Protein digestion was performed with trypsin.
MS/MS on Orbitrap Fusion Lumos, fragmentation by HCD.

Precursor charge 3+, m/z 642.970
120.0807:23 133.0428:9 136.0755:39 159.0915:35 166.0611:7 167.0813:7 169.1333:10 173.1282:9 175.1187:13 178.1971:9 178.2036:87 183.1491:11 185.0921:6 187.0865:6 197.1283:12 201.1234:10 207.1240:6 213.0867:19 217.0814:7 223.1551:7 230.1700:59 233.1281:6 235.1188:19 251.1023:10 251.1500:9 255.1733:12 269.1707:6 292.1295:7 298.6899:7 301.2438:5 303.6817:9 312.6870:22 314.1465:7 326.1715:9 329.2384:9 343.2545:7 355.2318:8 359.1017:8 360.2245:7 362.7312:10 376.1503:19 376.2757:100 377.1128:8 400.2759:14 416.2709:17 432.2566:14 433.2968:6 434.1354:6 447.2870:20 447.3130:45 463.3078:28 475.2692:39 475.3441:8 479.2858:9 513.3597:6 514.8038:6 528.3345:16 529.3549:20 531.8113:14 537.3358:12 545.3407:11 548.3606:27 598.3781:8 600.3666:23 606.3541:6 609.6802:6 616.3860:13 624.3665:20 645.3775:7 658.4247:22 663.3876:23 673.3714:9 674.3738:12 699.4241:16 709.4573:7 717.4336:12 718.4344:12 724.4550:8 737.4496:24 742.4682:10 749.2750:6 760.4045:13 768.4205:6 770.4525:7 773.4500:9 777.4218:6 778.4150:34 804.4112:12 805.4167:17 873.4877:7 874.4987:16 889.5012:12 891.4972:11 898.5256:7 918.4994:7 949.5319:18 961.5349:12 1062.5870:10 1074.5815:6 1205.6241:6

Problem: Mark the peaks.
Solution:
| m/z | ion |
|---|---|
| 376.2757 | y1 |
| 230.1700 | intact tag |
| 447.3130 | y2 |
| 159.0915 | imm. W |
| 778.4150 | y5 |
| 548.3606 | y3 |
| 663.3876 | y4 |
| 760.4045 | y5-H2O |
| 891.4972 | y6 |
| 133.0428 | imm. C(cam) |
| 359.1017 | C(cam)DT-H2O internal |
| 377.1128 | C(cam)DT internal |
| 645.3775 | y4-H2O |
| 873.4877 | y6-H2O |
| 749.2750 | b7 |
| 434.1354 | b4 |

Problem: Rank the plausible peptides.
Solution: {"SAC(cam)DTVDTWLDDTAK(tmt)": "99%"}

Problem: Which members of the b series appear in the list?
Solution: b4 and b7.

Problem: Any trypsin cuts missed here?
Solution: No, none.

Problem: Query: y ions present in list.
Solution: y1, y2, y3, y4, y5 and y6.

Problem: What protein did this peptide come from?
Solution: Cytoplasmic dynein 1 heavy chain 1 (Dync1h1, Q9JHU4), residues 4212 to 4226.